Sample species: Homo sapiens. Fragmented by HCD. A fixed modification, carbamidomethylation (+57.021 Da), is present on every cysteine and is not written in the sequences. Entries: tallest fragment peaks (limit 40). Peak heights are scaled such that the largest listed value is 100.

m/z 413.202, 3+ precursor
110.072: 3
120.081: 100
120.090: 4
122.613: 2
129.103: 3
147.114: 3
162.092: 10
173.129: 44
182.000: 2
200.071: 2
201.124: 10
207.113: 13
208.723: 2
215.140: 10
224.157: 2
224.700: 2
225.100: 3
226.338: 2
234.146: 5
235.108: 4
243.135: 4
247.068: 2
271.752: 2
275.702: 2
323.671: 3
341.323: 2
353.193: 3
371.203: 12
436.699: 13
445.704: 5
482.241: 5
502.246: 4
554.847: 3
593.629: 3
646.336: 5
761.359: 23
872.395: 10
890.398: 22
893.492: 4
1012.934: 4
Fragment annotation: imm. H 110.072, imm. F 120.081, y1-H2O 129.103, y1 147.114, internal SL-CO 173.129, internal SL 201.124, a2 207.113, internal LE-CO 215.140, internal HS 225.100, y2 234.146, b2 235.108, internal LE 243.135, y5^2+ 323.671, y3-H2O 353.193, y3 371.203, y7-H2O^2+ 436.699, y7^2+ 445.704, y4-NH3 482.241, y8^2+ 502.246, y5 646.336, y6 761.359, y7-H2O 872.395, y7 890.398
Leading candidate: FSLEDFQHSK
Estimated confidence: 99%
Calculated mass: 1236.5775 Da | Matched intensity: 86% | Cleavages seen: 7 of 9 | Organism: Homo sapiens | Measured neutral mass: 1236.584 Da | Residues the ladder does not order: F1-S2, F6-Q7